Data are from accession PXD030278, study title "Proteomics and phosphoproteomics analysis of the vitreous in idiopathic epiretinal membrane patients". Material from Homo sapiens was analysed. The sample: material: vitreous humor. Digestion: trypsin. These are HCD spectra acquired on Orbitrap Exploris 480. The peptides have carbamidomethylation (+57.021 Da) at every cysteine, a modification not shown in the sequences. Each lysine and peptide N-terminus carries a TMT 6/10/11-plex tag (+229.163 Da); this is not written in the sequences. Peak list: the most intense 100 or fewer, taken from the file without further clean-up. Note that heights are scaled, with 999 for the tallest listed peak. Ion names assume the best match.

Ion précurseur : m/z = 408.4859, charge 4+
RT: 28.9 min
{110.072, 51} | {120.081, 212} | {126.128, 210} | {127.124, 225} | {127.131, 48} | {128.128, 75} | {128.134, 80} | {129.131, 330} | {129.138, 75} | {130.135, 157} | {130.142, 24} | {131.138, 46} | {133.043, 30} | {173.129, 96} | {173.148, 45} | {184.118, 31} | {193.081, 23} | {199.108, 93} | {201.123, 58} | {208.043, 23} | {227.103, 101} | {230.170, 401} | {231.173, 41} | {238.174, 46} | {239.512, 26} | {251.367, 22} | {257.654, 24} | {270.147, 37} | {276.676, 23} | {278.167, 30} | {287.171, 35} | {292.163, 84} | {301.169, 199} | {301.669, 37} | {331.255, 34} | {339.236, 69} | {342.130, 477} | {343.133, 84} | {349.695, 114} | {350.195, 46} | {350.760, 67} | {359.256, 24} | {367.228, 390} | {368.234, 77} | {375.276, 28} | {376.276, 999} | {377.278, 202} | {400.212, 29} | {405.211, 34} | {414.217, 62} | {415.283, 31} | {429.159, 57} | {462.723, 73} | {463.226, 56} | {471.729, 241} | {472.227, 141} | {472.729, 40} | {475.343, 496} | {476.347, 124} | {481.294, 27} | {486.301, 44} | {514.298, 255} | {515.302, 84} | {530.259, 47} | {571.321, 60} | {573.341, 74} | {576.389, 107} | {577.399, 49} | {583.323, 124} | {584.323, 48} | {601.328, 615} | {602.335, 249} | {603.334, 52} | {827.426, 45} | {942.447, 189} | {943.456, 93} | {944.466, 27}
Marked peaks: 376.276 is y1 +K, 475.343 is y2 +V, 238.174 is y2 2+, 576.389 is y3 +T, 367.228 is b1 +H, 184.118 is b1 2+, 514.298 is b2 +F, 257.654 is b2 2+, 601.328 is b3 +S, 301.169 is b3 2+, 349.695 is b4 2+ +P, 827.426 is b5 +E, 414.217 is b5 2+, 942.447 is b6 +D, 471.729 is b6 2+, 583.323 is b3-H2O, 292.163 is b3-H2O 2+, 405.211 is b5-H2O 2+, 462.723 is b6-H2O 2+, 339.236 is a1, 486.301 is a2, 173.129 is TV-CO internal, 199.108 is PE-CO internal, 201.123 is TV internal, 227.103 is PE internal, 342.130 is PED internal, 429.159 is SPED internal, 110.072 is imm H, 120.081 is imm F, 230.170 is whole tag, 126.128 is tag reporter, 127.124 is tag reporter, 127.131 is tag reporter, 128.128 is tag reporter, 128.134 is tag reporter, 129.131 is tag reporter, 129.138 is tag reporter, 130.135 is tag reporter, 130.142 is tag reporter, 131.138 is tag reporter, 231.173 is whole tag iso1, 301.669 is b3 2+ iso1, 343.133 is PED internal iso1, 350.195 is b4 2+ iso1, 368.234 is b1 iso1, 377.278 is y1 iso1, 463.226 is b6-H2O 2+ iso1, 472.227 is b6 2+ iso1, 472.729 is b6 2+ iso2, 476.347 is y2 iso1, 515.302 is b2 iso1, 584.323 is b3-H2O iso1, 602.335 is b3 iso1, 603.334 is b3 iso2, 943.456 is b6 iso1, 944.466 is b6 iso2
Proposed peptide: HFSPEDLTVK, probability 99%
Modified residues: only the fixed ones; Molecular formula: C69[13C]8H121N15[15N]2O21; Mass error: +0.8 ppm; Intensity explained: 92%; Cleavages seen: 9 of 9; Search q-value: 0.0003; Protein match: Alpha-crystallin A chain (CRYAA, P02489); Measured neutral mass: 1629.914 Da; Stretches of unproven order: none